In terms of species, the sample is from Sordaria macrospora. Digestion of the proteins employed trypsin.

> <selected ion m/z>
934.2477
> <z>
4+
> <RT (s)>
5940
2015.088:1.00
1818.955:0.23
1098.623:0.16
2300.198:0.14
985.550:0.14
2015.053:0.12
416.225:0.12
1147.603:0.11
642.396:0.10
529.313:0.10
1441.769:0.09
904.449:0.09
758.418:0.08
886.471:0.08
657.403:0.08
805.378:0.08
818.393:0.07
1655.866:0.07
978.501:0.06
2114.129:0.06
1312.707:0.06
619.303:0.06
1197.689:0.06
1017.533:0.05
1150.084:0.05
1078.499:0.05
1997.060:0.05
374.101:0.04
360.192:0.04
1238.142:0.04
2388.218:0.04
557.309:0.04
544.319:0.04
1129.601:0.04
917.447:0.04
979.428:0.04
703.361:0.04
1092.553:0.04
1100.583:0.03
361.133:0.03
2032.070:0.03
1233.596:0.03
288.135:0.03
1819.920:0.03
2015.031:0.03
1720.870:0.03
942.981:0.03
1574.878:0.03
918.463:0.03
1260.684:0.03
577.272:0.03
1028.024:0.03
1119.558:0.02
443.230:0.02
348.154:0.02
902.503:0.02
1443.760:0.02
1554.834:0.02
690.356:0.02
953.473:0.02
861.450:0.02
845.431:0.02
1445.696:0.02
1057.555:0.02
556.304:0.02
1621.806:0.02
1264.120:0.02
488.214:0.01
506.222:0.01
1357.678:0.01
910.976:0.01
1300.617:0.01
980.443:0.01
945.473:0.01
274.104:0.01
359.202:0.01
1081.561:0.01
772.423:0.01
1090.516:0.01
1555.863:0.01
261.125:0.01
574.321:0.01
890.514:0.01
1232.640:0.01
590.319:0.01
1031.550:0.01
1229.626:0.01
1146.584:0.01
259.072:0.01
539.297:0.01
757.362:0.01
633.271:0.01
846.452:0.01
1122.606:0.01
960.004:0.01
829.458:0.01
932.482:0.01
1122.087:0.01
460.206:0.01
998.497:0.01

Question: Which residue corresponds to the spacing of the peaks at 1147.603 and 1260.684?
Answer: gap=113.081; residue=leucine or isoleucine (L/I); residue mass=113.084

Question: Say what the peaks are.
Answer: 359.202 (y3 +PSR), 416.225 (y4 +G), 544.319 (y5 +K), 657.403 (y6 +I), 772.423 (y7 +D), 886.471 (y8 +N), 985.550 (y9 +V), 1098.623 (y10 +L), 1197.689 (y11 +V), 1312.707 (y12 +D), 1441.769 (y13 +E), 1554.834 (y14 +L), 1655.866 (y15 +T), 1818.955 (y16 +Y), 2015.088 (y18 +PV), 2114.129 (y19 +V), 1122.087 (y20 2+ +E), 2300.198 (y21 +G), 1031.550 (y29 3+), 529.313 (b4), 642.396 (b5 +L), 902.503 (b7 +PY), 1147.603 (b10 +SSA), 574.321 (b10 2+), 1260.684 (b11 +L), 1997.060 (y18-H2O), 1129.601 (b10-H2O), 1081.561 (b20-H2O 2+), 261.125 (internal-PY), 274.104 (internal-SGE), 288.135 (internal-TW), 348.154 (internal-PYS), 360.192 (internal-PVY), 361.133 (internal-SSGE), 506.222 (internal-PYSSA), 619.303 (internal-PYSSAL), 703.361 (internal-PVYTLE)

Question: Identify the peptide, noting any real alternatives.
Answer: IKTWLPYSSALSSGEVPVYTLEDVLVNDIKGPSR
Estimated confidence: 99%

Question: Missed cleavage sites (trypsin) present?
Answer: After K2 and K30; 2 in total.